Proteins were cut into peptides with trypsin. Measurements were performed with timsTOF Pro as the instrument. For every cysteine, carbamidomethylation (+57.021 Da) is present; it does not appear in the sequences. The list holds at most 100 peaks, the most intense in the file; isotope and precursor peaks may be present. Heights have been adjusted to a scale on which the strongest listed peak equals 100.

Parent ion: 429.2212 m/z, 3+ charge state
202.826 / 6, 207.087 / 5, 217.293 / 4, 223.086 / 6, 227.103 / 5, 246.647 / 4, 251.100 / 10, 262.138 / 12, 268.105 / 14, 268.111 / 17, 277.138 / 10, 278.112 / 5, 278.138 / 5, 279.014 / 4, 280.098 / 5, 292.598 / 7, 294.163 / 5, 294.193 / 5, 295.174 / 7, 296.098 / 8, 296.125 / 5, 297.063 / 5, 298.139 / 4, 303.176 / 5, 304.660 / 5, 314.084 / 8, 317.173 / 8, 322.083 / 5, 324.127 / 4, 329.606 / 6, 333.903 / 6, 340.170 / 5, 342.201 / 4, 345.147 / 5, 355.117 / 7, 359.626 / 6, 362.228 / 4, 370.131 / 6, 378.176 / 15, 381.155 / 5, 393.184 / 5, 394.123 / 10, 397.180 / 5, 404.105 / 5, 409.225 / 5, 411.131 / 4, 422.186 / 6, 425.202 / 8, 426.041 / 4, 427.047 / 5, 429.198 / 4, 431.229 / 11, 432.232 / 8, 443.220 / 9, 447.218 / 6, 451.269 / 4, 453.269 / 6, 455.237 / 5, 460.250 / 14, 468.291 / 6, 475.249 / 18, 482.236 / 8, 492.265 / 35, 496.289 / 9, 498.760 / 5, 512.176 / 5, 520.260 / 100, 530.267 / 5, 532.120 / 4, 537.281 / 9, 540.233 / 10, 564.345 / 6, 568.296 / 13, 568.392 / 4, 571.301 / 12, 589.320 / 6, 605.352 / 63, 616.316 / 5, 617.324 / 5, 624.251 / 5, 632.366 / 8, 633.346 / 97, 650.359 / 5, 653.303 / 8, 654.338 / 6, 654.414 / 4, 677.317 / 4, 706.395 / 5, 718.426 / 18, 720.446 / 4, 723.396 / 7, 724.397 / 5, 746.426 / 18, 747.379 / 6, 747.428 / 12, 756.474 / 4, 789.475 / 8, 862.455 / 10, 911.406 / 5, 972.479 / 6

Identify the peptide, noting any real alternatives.
HRPELIDYDK (99%)

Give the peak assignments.
262.138 [y2]; 277.138 [b2-NH3]; 294.163 [b2]; 317.173 [b5++]; 342.201 [int. LID]; 394.123 [int. DYD]; 425.202 [y3]; 431.229 [b7++]; 453.269 [int. PELI]; 492.265 [a4]; 520.260 [b4]; 540.233 [y4]; 568.296 [int. PELID]; 605.352 [a5]; 616.316 [b5-NH3]; 633.346 [b5]; 653.303 [y5]; 718.426 [a6]; 746.426 [b6]; 747.428 [b6 M+1]